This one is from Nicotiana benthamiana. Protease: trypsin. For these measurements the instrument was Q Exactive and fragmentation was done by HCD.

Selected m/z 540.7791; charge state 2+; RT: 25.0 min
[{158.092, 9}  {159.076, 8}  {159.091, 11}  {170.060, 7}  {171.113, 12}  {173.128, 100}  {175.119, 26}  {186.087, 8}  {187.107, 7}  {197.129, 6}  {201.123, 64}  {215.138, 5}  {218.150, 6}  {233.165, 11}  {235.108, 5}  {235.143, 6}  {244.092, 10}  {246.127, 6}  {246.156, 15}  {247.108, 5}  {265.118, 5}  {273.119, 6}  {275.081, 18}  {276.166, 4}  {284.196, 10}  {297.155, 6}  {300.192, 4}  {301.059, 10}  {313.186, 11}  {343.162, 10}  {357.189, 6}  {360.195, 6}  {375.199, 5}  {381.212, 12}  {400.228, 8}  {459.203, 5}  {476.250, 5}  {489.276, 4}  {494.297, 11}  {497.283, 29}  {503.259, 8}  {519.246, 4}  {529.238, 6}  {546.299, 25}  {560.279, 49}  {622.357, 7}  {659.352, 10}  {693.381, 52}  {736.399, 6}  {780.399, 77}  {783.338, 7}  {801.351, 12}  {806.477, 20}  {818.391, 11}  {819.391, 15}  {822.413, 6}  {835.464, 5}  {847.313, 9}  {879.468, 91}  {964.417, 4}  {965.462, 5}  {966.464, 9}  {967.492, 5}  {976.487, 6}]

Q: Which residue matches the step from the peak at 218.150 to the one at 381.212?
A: The gap comes to 163.062. The residue that fits is tyrosine (Y), residue mass 163.063.

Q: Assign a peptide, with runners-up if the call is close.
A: NC(cam)LAQLYAK
Confidence: firm
Runners-up: none found

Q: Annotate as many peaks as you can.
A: y2-NH3+ (201.123), y2+ (218.150), b2+ (275.081), LAQ internal (313.186), y3+ (381.212), b4+ (459.203), AQLY internal (476.250), y4+ (494.297), y5+ (622.357), y7+ (806.477)